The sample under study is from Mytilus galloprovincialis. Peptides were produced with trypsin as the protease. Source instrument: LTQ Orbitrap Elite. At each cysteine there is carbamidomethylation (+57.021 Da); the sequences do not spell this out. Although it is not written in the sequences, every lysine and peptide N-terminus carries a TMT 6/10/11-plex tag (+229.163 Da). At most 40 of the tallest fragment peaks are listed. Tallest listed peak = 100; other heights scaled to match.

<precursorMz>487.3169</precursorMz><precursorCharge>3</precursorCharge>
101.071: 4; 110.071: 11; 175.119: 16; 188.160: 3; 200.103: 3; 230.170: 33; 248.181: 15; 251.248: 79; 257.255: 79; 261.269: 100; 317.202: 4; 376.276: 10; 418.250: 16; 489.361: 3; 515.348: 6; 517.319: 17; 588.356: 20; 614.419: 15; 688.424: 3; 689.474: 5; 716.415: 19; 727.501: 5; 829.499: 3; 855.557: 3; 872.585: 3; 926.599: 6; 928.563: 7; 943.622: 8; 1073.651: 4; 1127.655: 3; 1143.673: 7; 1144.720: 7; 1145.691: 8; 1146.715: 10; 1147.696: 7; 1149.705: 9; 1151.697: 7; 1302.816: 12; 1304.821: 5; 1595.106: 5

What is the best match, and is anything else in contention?
1) STVAQIVKR (0.99)

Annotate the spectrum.
imm Q at 101.071, y1+ at 175.119, whole tag at 230.170, b1+ at 317.202, b2+ at 418.250, y2-NH3+ at 515.348, b3+ at 517.319, b4+ at 588.356, y3-NH3+ at 614.419, a5+ at 688.424, b5+ at 716.415, y4-NH3+ at 727.501, b6+ at 829.499, y5-NH3+ at 855.557, y5+ at 872.585, y6-NH3+ at 926.599, b7+ at 928.563, y6+ at 943.622

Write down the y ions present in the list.
y1, y5 and y6.